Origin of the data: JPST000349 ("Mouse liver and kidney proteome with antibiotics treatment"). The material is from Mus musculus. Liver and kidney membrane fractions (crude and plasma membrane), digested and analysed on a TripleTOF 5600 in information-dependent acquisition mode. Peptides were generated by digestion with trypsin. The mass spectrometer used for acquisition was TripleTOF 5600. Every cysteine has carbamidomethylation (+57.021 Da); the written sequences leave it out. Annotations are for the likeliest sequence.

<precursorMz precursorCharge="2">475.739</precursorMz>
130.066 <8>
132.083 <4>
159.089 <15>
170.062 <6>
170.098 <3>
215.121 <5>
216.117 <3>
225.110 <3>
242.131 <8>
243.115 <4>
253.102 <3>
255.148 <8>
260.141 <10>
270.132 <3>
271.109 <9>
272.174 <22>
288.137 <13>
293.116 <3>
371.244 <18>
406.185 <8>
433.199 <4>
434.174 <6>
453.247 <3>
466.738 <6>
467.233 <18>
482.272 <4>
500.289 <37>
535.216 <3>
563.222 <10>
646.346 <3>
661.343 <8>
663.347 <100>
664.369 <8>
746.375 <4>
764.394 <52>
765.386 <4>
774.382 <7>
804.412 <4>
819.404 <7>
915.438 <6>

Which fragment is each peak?
y2 (272.174) | y3 (371.244) | y4 (500.289) | y5 (663.347) | y6 (764.394) | b2 (288.137) | y2-NH3 (255.148) | y4-H2O (482.272) | y4-NH3^2+ (242.131) | y6-H2O (746.375) | a2 (260.141) | precursor-H2O^2+ (466.738) | precursor-NH3^2+ (467.233) | int(YE) (293.116) | Imm-W (159.089)

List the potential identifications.
WTYEVPR, almost certain, 99%

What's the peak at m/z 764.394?
m/z 764.394 is due to y6, that is, the last 6 residues (TYEVPR), charge 1+.